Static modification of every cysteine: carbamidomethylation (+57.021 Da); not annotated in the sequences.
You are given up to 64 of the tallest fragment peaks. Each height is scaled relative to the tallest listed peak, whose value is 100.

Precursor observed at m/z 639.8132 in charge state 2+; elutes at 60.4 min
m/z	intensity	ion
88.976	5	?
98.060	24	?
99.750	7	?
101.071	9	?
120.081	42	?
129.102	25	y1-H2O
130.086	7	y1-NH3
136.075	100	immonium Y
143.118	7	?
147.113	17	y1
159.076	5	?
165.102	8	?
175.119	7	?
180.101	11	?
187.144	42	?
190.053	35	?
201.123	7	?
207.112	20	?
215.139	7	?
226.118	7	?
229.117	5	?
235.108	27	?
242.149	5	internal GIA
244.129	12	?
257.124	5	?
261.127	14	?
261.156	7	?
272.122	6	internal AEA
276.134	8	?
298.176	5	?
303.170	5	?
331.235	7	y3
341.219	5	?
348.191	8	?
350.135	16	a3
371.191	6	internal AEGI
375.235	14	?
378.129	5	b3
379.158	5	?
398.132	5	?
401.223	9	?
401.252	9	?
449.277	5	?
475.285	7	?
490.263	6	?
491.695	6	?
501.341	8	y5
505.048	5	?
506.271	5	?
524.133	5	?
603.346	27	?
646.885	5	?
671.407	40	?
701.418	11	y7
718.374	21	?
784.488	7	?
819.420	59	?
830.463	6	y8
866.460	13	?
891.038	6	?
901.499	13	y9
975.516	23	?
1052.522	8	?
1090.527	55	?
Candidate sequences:
1. [Acetyl]-GDYAEAEGIALK (confidence 99%)
Mods: acetylation on the N-terminus
Calculated monoisotopic mass: 1277.6139 Da
Mass error: -1.6 ppm
Share of listed intensity explained: 25%
Bond coverage: 6 of 11
Protein match: SUMO-conjugating enzyme UBC9 (G4VRA7)
Species: Schistosoma mansoni
Neutral mass: 1277.612 Da
Residues whose order the peaks leave open: G1-Y3, A6-E7, G8-I9, A10-L11

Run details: The sample material stems from Schistosoma mansoni. Conditions of this sample: material: esophageal fragment of adult worm; time: adult, 45 days after mouse infection. Proteins were subjected to digestion with trypsin. Mass spectrometer: Q Exactive HF.